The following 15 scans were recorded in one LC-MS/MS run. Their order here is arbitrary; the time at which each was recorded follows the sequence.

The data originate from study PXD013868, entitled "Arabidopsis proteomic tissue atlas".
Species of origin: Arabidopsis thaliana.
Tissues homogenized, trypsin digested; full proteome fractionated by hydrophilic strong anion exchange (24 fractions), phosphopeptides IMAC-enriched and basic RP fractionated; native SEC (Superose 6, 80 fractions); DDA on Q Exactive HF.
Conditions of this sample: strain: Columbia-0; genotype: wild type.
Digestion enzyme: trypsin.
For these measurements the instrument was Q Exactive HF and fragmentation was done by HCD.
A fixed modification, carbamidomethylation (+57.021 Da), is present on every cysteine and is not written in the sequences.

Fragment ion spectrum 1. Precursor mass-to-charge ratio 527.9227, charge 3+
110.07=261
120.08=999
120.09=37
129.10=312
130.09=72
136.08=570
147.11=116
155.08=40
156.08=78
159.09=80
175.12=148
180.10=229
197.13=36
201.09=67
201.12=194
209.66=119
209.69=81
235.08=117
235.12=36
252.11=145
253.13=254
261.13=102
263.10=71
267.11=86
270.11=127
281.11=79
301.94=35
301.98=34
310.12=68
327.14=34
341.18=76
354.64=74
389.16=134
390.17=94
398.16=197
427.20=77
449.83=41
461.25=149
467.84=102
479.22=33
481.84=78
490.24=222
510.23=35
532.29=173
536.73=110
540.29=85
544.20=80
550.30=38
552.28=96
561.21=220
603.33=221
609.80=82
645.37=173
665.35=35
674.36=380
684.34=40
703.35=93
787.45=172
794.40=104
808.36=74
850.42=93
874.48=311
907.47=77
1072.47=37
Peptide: NHGDHFSLALWER
Confidence: 99%
Also possible: nothing close
Peaks accounted for: imm(F) at 120.08, y5 at 674.36, y7 at 874.48, imm(H) at 110.07, y3 at 490.24, y4 at 603.33, b5 at 561.21, b7(2+) at 398.16, internal SL at 201.12, y6 at 787.45, y1 at 175.12, b2 at 252.11, b7-H2O(2+) at 389.16, b2-NH3 at 235.08, imm(W) at 159.09, b5-NH3 at 544.20, b5(2+) at 281.11, b6(2+) at 354.64, internal HGD at 310.12
Retention time: 75.9 min

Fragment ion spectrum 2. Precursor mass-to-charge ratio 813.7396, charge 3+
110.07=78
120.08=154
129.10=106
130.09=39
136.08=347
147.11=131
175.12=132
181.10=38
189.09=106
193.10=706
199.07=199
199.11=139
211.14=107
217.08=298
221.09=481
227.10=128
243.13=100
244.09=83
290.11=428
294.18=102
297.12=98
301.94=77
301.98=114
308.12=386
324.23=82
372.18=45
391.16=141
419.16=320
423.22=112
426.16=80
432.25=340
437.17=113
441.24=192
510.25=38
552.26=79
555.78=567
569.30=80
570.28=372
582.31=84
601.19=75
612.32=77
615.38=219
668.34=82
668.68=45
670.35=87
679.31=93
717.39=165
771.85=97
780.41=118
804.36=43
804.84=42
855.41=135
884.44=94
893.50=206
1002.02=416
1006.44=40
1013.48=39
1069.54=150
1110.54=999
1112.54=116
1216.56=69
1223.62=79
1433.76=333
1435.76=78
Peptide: GYSEPTLEEPLLPEDVTHPSTK
Confidence: 99%
Also possible: nothing close
Peaks accounted for: y10 at 1110.54, a2 at 193.10, y10(2+) at 555.78, b2 at 221.09, b3-H2O at 290.11, y18(2+) at 1002.02, b3 at 308.12, internal PTLEE at 570.28, imm(Y) at 136.08, y4 at 432.25, y13 at 1433.76, b4-H2O at 419.16, internal SE at 217.08, internal SE-H2O at 199.07, internal EPTL at 441.24, y13(2+) at 717.39, internal PT at 199.11, y1 at 147.11, internal EP at 227.10, b4 at 437.17, internal PL at 211.14, y1-H2O at 129.10, internal ST at 189.09, internal LE at 243.13, y8 at 884.44, internal PEDVTH at 679.31, y6 at 670.35, internal PLL at 324.23, y5 at 569.30, y11 at 1223.62, imm(H) at 110.07, y11(2+) at 612.32, internal LEE at 372.18, b9 at 1006.44, y9 at 1013.48, y1-NH3 at 130.09, internal PT-H2O at 181.10
Retention time: 82.0 min

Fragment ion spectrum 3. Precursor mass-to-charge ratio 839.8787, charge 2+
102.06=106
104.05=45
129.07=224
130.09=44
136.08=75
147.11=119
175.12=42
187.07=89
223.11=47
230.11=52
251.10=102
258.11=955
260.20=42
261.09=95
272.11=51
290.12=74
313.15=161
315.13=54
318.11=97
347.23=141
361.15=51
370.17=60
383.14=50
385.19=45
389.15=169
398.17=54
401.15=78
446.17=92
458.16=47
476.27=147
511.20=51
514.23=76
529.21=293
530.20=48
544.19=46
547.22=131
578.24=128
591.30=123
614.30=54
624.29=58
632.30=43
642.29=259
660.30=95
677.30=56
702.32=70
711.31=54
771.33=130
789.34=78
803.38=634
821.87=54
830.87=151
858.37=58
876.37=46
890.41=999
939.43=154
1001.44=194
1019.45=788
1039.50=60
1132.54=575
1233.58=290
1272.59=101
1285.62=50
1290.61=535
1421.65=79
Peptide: AGEMGTLESPDDESIK
Confidence: 99%
Also possible: nothing close
Peaks accounted for: y8 at 890.41, b3 at 258.11, y9 at 1019.45, y7 at 803.38, y10 at 1132.54, y12 at 1290.61, b6-H2O at 529.21, y11 at 1233.58, b7-H2O at 642.29, b2 at 129.07, y9-H2O at 1001.44, b4 at 389.15, p-H2O(2+) at 830.87, y4 at 476.27, y3 at 347.23, b6 at 547.22, b8-H2O at 771.33, y5 at 591.30, y1 at 147.11, imm(E) at 102.06, y12-H2O at 1272.59, internal GEM at 318.11, b7 at 660.30, internal EM at 261.09, b5 at 446.17, internal GE at 187.07, y13 at 1421.65, b8 at 789.34, internal MGT at 290.12, y13-H2O(2+) at 702.32, b9-H2O at 858.37, a3 at 230.11, internal PDDES at 544.19, b9 at 876.37, imm(M) at 104.05, y1-NH3 at 130.09, a7 at 632.30, y2 at 260.20
Retention time: 59.4 min

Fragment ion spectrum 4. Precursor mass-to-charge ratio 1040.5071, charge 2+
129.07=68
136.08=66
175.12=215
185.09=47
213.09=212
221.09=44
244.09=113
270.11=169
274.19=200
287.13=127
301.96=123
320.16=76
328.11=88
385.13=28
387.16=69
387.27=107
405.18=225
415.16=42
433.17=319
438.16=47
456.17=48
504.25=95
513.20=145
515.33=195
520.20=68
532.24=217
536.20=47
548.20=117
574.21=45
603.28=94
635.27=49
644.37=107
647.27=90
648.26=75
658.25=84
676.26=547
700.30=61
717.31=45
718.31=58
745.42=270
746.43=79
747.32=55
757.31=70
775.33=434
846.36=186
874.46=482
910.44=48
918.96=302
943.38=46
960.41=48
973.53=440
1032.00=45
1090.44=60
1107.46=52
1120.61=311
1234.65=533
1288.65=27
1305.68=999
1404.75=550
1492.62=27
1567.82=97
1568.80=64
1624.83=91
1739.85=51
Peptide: GADPDGYVANFVETEQIVR
Confidence: 99%
Also possible: nothing close
Peaks accounted for: y11 at 1305.68, y12 at 1404.75, b7 at 676.26, y10 at 1234.65, y7 at 874.46, y8 at 973.53, b8 at 775.33, internal PDGY at 433.17, y9 at 1120.61, y16(2+) at 918.96, y6 at 745.42, internal PDGYV at 532.24, y1 at 175.12, internal DP at 213.09, y2 at 274.19, y4 at 515.33, b9 at 846.36, internal PDG at 270.11, b6 at 513.20, b3 at 244.09, y5 at 644.37, y3 at 387.27, y13 at 1567.82, internal PDGYVA at 603.28, y14 at 1624.83, internal DPD at 328.11, b7-H2O at 658.25, internal GYV at 320.16, a7 at 648.26, b8-H2O at 757.31, b2 at 129.07, imm(Y) at 136.08, b11-NH3 at 1090.44, y15 at 1739.85, y16-NH3(2+) at 910.44, b10 at 960.41, b5 at 456.17, b5-H2O at 438.16, internal DP-CO at 185.09, b10-NH3 at 943.38, p-NH3(2+) at 1032.00, internal GY at 221.09, internal DPDG at 385.13, y11-NH3 at 1288.65
Retention time: 97.2 min

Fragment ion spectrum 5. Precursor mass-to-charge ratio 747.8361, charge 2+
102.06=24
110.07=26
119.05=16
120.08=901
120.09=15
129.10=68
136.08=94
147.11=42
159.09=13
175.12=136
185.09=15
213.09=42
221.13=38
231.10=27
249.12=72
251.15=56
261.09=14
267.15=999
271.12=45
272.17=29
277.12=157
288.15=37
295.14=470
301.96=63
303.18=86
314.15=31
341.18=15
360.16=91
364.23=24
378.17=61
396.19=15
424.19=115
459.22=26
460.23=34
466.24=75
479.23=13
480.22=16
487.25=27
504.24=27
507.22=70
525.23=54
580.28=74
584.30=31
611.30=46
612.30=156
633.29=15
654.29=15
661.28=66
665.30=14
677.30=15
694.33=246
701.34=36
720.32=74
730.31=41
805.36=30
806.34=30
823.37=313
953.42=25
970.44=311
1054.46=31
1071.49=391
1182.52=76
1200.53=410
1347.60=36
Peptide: FFETFENNYQR
Confidence: 99%
Also possible: nothing close
Peaks accounted for: a2 at 267.15, imm(F) at 120.08, b2 at 295.14, y9 at 1200.53, y8 at 1071.49, y6 at 823.37, y7 at 970.44, y5 at 694.33, internal FE at 277.12, y1 at 175.12, b3 at 424.19, imm(Y) at 136.08, internal FET-H2O at 360.16, y2 at 303.18, y9-H2O at 1182.52, y3 at 466.24, y4 at 580.28, internal TF at 249.12, b4-H2O at 507.22, internal FET at 378.17, b4 at 525.23, internal ET-H2O at 213.09, internal TF-CO at 221.13, y10 at 1347.60, y8-NH3 at 1054.46, y6-NH3 at 806.34, y6-H2O at 805.36, internal ET at 231.10, y7-NH3 at 953.42, imm(E) at 102.06, b5-H2O at 654.29, y5-NH3 at 677.30, a3 at 396.19, y10-H2O(2+) at 665.30
Retention time: 72.8 min

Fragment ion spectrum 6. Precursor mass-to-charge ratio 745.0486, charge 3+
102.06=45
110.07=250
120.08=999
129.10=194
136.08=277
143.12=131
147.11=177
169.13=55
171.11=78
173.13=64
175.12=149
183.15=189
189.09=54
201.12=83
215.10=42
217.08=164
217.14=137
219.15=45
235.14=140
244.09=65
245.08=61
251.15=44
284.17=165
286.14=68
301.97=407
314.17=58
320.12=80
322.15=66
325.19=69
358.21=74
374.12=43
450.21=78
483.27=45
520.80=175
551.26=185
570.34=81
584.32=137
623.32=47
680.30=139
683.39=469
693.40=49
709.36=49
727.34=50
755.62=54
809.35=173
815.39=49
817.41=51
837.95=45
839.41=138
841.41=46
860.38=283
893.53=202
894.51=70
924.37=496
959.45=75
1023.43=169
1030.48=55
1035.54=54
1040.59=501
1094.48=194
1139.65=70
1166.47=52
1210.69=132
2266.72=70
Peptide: SLFVHVPLFVAVDEETQM(+15.99)R
Confidence: 99%
Also possible: nothing close
Peaks accounted for: imm(F) at 120.08, b9 at 1040.59, y7 at 924.37, b6 at 683.39, y7-CH4SO at 860.38, imm(H) at 110.07, b8 at 893.53, y9 at 1094.48, y4 at 551.26, b9(2+) at 520.80, y6 at 809.35, y8 at 1023.43, internal DE-CO at 217.08, y1 at 175.12, y5 at 680.30, b5 at 584.32, b11 at 1210.69, internal VA-CO at 143.12, b2 at 201.12, b10(2+) at 570.34, y3 at 450.21, internal VA at 171.11, y8-CH4SO at 959.45, internal PLF at 358.21, b10 at 1139.65, internal AVD at 286.14, y2 at 322.15, a2 at 173.13, internal DE at 245.08, y9-CH4SO at 1030.48, imm(E) at 102.06, internal DEE at 374.12, internal VD at 215.10
Retention time: 105.5 min

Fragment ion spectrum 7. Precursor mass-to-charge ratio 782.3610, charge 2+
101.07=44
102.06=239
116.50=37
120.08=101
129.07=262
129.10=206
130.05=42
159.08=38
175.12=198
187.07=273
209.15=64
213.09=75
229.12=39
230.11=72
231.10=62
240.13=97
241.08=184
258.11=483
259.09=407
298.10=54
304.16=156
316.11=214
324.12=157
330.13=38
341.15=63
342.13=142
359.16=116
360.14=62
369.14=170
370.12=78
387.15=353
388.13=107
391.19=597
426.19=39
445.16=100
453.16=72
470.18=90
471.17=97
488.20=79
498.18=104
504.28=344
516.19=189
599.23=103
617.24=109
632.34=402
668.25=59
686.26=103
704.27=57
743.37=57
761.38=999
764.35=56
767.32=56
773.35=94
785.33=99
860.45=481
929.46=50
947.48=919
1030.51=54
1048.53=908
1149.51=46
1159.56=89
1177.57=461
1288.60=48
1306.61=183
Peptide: AGEEETSVEQLSER
Confidence: 99%
Also possible: nothing close
Peaks accounted for: y6 at 761.38, y8 at 947.48, y9 at 1048.53, y3 at 391.19, b3 at 258.11, y7 at 860.45, y10 at 1177.57, internal EE at 259.09, y5 at 632.34, b4 at 387.15, y4 at 504.28, internal GE at 187.07, b2 at 129.07, imm(E) at 102.06, internal GEE at 316.11, y1 at 175.12, b5 at 516.19, internal EE-H2O at 241.08, y11 at 1306.61, b4-H2O at 369.14, y2 at 304.16, internal EET-H2O at 342.13, a4 at 359.16, b6 at 617.24, internal EEE at 388.13, b5-H2O at 498.18, b6-H2O at 599.23, b7-H2O at 686.26, internal GEEE at 445.16, b8-H2O at 785.33, p-H2O(2+) at 773.35, y10-H2O at 1159.56, a5 at 488.20, internal EEE-H2O at 370.12, internal ET-H2O at 213.09, a3 at 230.11, internal EET at 360.14, internal ET at 231.10, y6-H2O at 743.37, b7 at 704.27, y9-H2O at 1030.51, internal GEE-H2O at 298.10, y11-H2O at 1288.60, a2 at 101.07, internal VE at 229.12, internal GE-CO at 159.08
Retention time: 52.0 min

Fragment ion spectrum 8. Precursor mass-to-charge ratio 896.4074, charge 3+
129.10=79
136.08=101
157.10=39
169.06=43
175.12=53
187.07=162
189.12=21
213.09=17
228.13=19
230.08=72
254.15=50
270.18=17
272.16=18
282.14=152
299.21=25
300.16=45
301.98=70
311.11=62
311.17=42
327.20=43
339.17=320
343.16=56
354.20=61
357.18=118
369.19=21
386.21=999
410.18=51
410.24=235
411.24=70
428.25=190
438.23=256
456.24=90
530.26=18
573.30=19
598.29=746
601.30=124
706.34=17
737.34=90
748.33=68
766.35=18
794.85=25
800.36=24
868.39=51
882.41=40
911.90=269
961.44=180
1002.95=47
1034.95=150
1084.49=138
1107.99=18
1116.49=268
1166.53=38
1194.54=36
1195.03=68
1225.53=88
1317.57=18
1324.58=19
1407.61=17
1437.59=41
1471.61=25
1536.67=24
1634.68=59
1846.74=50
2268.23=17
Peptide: EGLGVYM(+15.99)VSFDRPGYAESDPDPNR
Confidence: 99%
Also possible: nothing close
Peaks accounted for: y3 at 386.21, y5 at 598.29, b4-H2O at 339.17, y16(2+) at 911.90, y19(2+) at 1116.49, b5-H2O at 438.23, y17(2+) at 961.44, b2 at 187.07, b3-H2O at 282.14, y18(2+) at 1034.95, y19-CH4SO(2+) at 1084.49, b6-H2O at 601.30, b4 at 357.18, imm(Y) at 136.08, y13(2+) at 737.34, internal GV-CO at 129.10, y21(2+) isotope at 1195.03, b7-H2O at 748.33, internal YM(+15.99) at 311.11, y1 at 175.12, y15(2+) at 868.39, internal VYM(+15.99) at 410.18, y18-CH4SO(2+) at 1002.95, b3 at 300.16, internal GLGV at 327.20, b2-H2O at 169.06, internal GV at 157.10, y21(2+) at 1194.54, y14(2+) at 794.85, y7 at 800.36, y3-NH3 at 369.19, internal GLG at 228.13, b7 at 766.35, y12 at 1317.57, internal LGV at 270.18, internal DP at 213.09
Retention time: 78.1 min

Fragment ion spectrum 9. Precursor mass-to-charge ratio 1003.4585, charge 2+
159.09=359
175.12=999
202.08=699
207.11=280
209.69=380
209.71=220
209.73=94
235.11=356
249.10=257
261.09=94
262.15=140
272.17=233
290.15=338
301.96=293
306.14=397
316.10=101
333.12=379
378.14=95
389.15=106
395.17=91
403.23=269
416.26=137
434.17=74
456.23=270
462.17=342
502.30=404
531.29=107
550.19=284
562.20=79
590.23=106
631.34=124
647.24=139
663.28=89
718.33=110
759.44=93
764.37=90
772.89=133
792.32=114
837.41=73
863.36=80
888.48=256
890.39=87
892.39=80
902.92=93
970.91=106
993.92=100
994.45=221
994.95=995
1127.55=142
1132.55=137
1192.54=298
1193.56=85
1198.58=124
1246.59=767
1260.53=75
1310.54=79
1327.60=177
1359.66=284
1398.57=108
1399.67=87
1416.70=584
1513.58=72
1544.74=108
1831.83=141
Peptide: SNMEQGINEDEKEVIDR
Confidence: 99%
Also possible: nothing close
Peaks accounted for: y1 at 175.12, p-NH3(2+) at 994.95, y10 at 1246.59, b2 at 202.08, y12 at 1416.70, y4 at 502.30, b3 at 333.12, b4 at 462.17, y2 at 290.15, y11 at 1359.66, y3 at 403.23, y7 at 888.48, p-H2O(2+) at 994.45, b16 at 1831.83, b6 at 647.24, y9 at 1132.55, y13(2+) at 772.89, y5 at 631.34, y13 at 1544.74, internal MEQ at 389.15, b5 at 590.23, b3-NH3 at 316.10, internal ME at 261.09, y6 at 759.44, y15(2+) at 902.92, y13-NH3(2+) at 764.37, y12-NH3 at 1399.67, a4 at 434.17, y14(2+) at 837.41
Probably co-isolated: QHEGDLEASASSTYDLQR, charge 2, m/z 1003.96; its peaks: b3 at 395.17, y3 at 416.26, y4 at 531.29, y11 at 1198.58
Retention time: 65.2 min

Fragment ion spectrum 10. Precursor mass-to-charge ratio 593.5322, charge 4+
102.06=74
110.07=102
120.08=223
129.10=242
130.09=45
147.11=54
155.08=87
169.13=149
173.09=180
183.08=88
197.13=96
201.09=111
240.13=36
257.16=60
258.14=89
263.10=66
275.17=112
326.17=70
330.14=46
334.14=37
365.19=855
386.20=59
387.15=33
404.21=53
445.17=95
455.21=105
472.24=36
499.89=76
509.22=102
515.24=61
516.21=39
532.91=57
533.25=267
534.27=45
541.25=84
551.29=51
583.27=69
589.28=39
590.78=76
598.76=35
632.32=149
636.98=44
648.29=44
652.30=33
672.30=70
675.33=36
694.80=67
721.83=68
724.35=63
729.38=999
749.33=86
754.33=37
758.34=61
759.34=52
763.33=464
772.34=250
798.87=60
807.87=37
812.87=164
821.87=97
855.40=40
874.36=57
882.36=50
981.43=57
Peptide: EAFDAKDDAEKADHVPVEEQK
Confidence: 99%
Also possible: nothing close
Peaks accounted for: y6 at 729.38, y6(2+) at 365.19, b14-H2O(2+) at 763.33, y4 at 533.25, b14(2+) at 772.34, y1-H2O at 129.10, imm(F) at 120.08, a2 at 173.09, b15-H2O(2+) at 812.87, internal VP-CO at 169.13, y5 at 632.32, y2 at 275.17, b2 at 201.09, internal PVEE at 455.21, imm(H) at 110.07, b15(2+) at 821.87, internal VP at 197.13, b4-H2O at 445.17, y2-NH3 at 258.14, b2-H2O at 183.08, a1 at 102.06, internal PVE at 326.17, internal PVEEQ at 583.27, b13-H2O(2+) at 694.80, internal FD at 263.10, y19(3+) at 724.35, y4-H2O at 515.24, y2-H2O at 257.16, y3-H2O at 386.20, b8-H2O at 874.36, y1 at 147.11, y3 at 404.21, b7-H2O at 759.34, b3-H2O at 330.14, y1-NH3 at 130.09, y17(3+) at 636.98, y15(2+) at 855.40, b5-H2O at 516.21, p-NH3(4+) at 589.28, internal AFD at 334.14, y18(3+) at 675.33, internal EEQ at 387.15
Retention time: 46.9 min

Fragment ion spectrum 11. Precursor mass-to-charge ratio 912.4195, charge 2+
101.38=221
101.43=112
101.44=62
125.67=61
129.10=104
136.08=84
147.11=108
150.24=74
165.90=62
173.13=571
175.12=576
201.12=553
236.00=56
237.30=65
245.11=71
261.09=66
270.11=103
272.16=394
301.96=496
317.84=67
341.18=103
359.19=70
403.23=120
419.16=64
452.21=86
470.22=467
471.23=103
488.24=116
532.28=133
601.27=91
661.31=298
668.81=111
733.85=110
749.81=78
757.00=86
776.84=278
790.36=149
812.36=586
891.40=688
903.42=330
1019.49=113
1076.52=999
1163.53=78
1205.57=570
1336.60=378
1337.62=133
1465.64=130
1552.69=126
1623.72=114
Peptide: SIASEMEGKTEEEVER
Confidence: 99%
Also possible: nothing close
Peaks accounted for: y9 at 1076.52, y7 at 891.40, y14(2+) at 812.36, y1 at 175.12, a2 at 173.13, y10 at 1205.57, b2 at 201.12, b5-H2O at 470.22, b3 at 272.16, y11 at 1336.60, p-H2O(2+) at 903.42, y5 at 661.31, y13(2+) at 776.84, y6 at 790.36, y4 at 532.28, y12 at 1465.64, y13 at 1552.69, y3 at 403.23, b5 at 488.24, y14 at 1623.72, y8 at 1019.49, y11(2+) at 668.81, b4-H2O at 341.18, b6-H2O at 601.27, b11 at 1163.53, b4 at 359.19, internal EM at 261.09, internal ASEM at 419.16
Retention time: 66.6 min

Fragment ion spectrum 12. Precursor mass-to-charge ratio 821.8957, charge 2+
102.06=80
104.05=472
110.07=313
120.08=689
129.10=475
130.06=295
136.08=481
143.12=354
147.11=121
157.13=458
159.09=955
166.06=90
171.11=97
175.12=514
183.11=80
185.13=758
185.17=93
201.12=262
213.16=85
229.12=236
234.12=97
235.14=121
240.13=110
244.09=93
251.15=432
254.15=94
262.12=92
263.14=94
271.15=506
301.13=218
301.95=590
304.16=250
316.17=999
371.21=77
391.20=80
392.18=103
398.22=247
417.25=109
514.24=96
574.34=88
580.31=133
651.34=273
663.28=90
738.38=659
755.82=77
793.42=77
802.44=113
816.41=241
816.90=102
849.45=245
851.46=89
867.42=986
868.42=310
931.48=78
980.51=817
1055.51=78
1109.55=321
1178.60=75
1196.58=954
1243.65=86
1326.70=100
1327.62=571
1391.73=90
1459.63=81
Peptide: ALMMSEIESAYLER
Confidence: 99%
Also possible: nothing close
Peaks accounted for: b3 at 316.17, y7 at 867.42, y10 at 1196.58, y8 at 980.51, b2 at 185.13, y6 at 738.38, y11 at 1327.62, y1 at 175.12, imm(Y) at 136.08, imm(M) at 104.05, a2 at 157.13, y9 at 1109.55, y5 at 651.34, y2 at 304.16, y4 at 580.31, y3 at 417.25, b6 at 663.28, imm(E) at 102.06
Retention time: 97.4 min

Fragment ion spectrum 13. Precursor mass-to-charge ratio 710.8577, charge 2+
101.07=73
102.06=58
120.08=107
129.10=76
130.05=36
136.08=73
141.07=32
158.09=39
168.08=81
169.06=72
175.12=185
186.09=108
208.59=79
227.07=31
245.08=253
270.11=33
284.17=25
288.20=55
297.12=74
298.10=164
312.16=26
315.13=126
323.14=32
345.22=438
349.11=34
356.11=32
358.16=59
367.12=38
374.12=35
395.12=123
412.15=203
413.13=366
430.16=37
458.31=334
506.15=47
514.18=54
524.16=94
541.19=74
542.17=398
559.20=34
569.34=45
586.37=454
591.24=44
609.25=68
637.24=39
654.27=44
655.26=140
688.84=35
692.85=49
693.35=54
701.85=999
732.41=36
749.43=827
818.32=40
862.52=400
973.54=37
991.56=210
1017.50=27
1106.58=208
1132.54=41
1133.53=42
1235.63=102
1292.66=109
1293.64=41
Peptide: QGEDELYQLGIR
Confidence: 99%
Also possible: nothing close
Peaks accounted for: p-H2O(2+) at 701.85, y6 at 749.43, y5 at 586.37, y3 at 345.22, y7 at 862.52, b5-NH3 at 542.17, b4-NH3 at 413.13, y4 at 458.31, internal ED at 245.08, y8 at 991.56, y9 at 1106.58, b4-H2O at 412.15, y1 at 175.12, b3-NH3 at 298.10, b6-NH3 at 655.26, b3 at 315.13, y11 at 1292.66, b2 at 186.09, y10 at 1235.63, b2-H2O at 168.08, b3-H2O at 297.12, b5-H2O at 541.19, a1 at 101.07, imm(Y) at 136.08, b2-NH3 at 169.06, internal DEL at 358.16, imm(E) at 102.06, y2 at 288.20, y5-NH3 at 569.34, b6-H2O at 654.27, b7-NH3 at 818.32, a2 at 158.09, b4 at 430.16, y8-H2O at 973.54, y6-NH3 at 732.41, internal EDE at 374.12, b5 at 559.20, internal EDE-H2O at 356.11, internal ED-H2O at 227.07
Retention time: 81.5 min

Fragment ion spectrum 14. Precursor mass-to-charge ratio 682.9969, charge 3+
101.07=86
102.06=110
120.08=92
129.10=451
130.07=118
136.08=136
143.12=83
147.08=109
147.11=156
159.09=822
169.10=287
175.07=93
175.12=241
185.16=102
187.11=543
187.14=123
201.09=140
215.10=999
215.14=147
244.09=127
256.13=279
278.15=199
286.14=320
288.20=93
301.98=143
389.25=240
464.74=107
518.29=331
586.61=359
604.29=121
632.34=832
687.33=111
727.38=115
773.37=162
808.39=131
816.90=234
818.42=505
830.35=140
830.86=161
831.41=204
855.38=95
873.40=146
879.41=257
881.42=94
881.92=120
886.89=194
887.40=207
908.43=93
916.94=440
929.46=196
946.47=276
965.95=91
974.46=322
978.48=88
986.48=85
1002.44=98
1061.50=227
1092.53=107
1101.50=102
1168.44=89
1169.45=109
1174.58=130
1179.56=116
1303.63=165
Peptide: VDAESNKELDQWNETLR
Confidence: 99%
Also possible: nothing close
Peaks accounted for: b2 at 215.10, y5 at 632.34, imm(W) at 159.09, a2 at 187.11, y6 at 818.42, y15(2+) at 916.94, y4 at 518.29, y16(2+) at 974.46, b3 at 286.14, y7 at 946.47, y1 at 175.12, y3 at 389.25, y13(2+) at 816.90, y8 at 1061.50, y10 at 1303.63, internal TL at 215.14, b8 at 873.40, internal AE at 201.09, y13-NH3(2+) at 808.39, y9 at 1174.58, internal DQ at 244.09, internal TL-CO at 187.14, y14(2+) isotope at 881.92, imm(E) at 102.06, y7-H2O(2+) at 464.74, b10 at 1101.50, b8-H2O at 855.38, y14(2+) at 881.42, y15-NH3(2+) at 908.43, y2 at 288.20, imm(Q) at 101.07, b9 at 986.48
Retention time: 68.4 min

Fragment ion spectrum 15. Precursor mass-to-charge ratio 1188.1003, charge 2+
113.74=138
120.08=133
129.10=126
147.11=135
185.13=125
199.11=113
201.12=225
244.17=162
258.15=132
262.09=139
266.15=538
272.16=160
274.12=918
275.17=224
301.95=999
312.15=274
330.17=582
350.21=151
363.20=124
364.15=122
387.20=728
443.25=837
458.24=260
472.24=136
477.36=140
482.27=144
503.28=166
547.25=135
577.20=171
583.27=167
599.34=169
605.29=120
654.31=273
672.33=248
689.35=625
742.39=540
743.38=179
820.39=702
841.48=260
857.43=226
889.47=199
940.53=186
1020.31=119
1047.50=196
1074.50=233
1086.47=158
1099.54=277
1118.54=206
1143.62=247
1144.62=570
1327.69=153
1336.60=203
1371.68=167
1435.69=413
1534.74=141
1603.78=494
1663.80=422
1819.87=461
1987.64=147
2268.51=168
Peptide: LSELLGVEVVM(+15.99)ANDSIGEEVQK
Confidence: 99%
Also possible: nothing close
Peaks accounted for: b4 at 443.25, y6 at 689.35, b3 at 330.17, y17 at 1819.87, y15 at 1663.80, y13 at 1435.69, b3-H2O at 312.15, b8 at 841.48, y6-NH3 at 672.33, b2 at 201.12, y2 at 275.17, y10 at 1118.54, y12 at 1336.60, y8 at 889.47, b9 at 940.53, y13-CH4SO at 1371.68, y4 at 503.28, y14 at 1534.74, y1 at 147.11, y2-NH3 at 258.15, y1-H2O at 129.10
Retention time: 106.8 min